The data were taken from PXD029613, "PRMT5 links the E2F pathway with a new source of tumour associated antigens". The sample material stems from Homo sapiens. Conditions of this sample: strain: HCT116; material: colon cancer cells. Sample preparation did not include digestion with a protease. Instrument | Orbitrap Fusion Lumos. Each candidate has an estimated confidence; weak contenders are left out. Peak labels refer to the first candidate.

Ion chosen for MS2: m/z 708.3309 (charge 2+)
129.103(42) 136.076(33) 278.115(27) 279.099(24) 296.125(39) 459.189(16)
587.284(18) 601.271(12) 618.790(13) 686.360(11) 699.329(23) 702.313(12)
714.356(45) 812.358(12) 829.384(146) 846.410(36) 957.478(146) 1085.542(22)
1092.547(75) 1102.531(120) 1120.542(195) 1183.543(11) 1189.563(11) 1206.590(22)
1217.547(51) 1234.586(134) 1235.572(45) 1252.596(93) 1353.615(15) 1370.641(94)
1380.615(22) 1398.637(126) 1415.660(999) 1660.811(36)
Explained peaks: {"y2": 296.13, "y3": 459.19, "y4": 587.28, "y5": 702.31, "y8": 1085.54, "b5": 601.27, "b6": 714.36, "b7": 829.38, "b8": 957.48, "b9": 1120.54, "b10": 1234.59, "y2-18": 278.12, "y2-17": 279.10, "y9-17": 1183.54, "b7-17": 812.36, "b9-18": 1102.53, "a6": 686.36, "a9": 1092.55, "a10": 1206.59, "prec-18^2+": 699.33, "prec": 1415.66, "immonium Y": 136.08}
Proposed peptide: NTDRNIDKYNY - secure
Modifications: none
Precursor error: -0.3 ppm
Intensity explained: 79%
Source protein: Protein TASOR (TASOR, Q9UK61)
Location: 346-356
Species: Homo sapiens
Measured neutral mass: 1414.647 Da